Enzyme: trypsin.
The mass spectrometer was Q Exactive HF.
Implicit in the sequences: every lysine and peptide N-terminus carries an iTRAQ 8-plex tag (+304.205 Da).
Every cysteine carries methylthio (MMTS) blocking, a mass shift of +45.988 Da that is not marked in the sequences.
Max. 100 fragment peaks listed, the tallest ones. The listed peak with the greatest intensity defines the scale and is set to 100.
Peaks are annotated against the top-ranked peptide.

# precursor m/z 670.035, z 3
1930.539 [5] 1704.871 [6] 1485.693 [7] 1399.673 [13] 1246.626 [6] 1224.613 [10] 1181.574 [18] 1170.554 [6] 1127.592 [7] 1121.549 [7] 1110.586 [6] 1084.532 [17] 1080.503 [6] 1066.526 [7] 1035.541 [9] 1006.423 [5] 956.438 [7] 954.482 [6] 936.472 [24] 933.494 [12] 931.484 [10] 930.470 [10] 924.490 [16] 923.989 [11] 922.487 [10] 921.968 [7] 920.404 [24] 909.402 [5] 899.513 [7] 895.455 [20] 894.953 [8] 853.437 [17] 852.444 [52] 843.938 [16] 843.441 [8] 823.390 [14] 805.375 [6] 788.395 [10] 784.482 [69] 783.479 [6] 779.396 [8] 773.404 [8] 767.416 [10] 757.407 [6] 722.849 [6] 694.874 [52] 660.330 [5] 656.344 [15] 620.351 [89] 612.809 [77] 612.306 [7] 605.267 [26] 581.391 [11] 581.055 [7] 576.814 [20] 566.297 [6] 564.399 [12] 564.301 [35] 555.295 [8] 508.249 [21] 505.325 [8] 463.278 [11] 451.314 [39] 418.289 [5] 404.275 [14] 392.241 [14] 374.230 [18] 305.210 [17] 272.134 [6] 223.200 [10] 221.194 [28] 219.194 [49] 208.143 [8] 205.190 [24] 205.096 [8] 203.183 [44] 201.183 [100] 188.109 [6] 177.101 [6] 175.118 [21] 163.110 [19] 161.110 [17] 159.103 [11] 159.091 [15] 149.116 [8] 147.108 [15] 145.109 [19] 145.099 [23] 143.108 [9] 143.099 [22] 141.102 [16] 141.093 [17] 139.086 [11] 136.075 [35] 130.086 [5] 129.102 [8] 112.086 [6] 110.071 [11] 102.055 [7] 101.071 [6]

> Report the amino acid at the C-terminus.
That is lysine (K).

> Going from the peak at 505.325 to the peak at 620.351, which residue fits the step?
A residue mass of 115.027, that of aspartate (D), matches the observed gap of 115.026.

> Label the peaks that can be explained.
102.06 = imm(E), 112.09 = imm(R-NH3), 136.08 = imm(Y), 305.21 = intact tag, 392.24 = b1, 451.31 = y1, 505.33 = b2, 555.30 = b7 2+, 564.40 = y2, 612.81 = b8 2+, 620.35 = b3, 694.87 = y9 2+, 722.85 = b10 2+, 767.42 = b4, 779.40 = b11 2+, 784.48 = y4, 899.51 = y5, 1224.61 = b8

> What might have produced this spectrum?
SLDFGERN[Deamidated]GYLK (0.99)

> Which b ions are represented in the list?
b1, b2, b3, b4, b7, b8, b10 and b11.

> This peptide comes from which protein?
Ribosomal protein L2 C-terminal domain-containing protein (CFC21_052694, A0A9R1GT35), residues 31 to 42.

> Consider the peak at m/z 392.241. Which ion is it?
m/z 392.241 is assigned as b1, that is, the first residue (S), charge 1+.

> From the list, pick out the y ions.
y1, y2, y4, y5 and y9.